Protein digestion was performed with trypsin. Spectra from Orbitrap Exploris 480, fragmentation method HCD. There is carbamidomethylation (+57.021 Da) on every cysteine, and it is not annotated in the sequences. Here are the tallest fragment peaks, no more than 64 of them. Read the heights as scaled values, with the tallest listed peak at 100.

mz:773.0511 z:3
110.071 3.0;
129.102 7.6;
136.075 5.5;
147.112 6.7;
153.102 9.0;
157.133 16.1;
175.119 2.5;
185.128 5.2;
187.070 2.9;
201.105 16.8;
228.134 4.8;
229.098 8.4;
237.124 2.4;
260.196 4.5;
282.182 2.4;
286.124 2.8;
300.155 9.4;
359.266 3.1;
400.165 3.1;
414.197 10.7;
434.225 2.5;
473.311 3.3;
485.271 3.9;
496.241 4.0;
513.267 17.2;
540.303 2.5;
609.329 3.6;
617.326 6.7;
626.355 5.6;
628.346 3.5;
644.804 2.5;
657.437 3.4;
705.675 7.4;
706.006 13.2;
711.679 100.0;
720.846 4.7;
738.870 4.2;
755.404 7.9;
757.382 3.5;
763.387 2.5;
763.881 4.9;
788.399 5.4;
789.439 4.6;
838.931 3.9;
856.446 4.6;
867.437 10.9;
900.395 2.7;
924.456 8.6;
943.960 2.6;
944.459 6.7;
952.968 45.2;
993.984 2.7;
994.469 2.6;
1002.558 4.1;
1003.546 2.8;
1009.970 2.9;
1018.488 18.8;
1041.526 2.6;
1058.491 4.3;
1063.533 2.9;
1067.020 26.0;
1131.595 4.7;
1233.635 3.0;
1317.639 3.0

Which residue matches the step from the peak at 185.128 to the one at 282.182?
Difference 97.054, in line with proline (P) (residue mass 97.053).

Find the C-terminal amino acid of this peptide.
Lysine, written K.

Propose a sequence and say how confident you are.
ALPMGNGTVQDAVTDRSGITGEK - very high, 99%

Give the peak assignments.
  129.10 y1-H2O
  147.11 y1
  157.13 a2
  185.13 b2
  282.18 b3
  286.12 internal-PMG
  400.17 internal-PMGN
  414.20 internal-VQDA
  434.23 y4
  617.33 y12++
  711.68 y21+++
  738.87 y14++
  788.40 y15++
  838.93 y16++
  867.44 y17++
  924.46 y18++
  943.96 y19-H2O++
  944.46 y19-NH3++
  952.97 y19++
  1009.97 y20-NH3++
  1018.49 y20++
  1058.49 y21-NH3++
  1063.53 y10
  1067.02 y21++
  1233.64 y12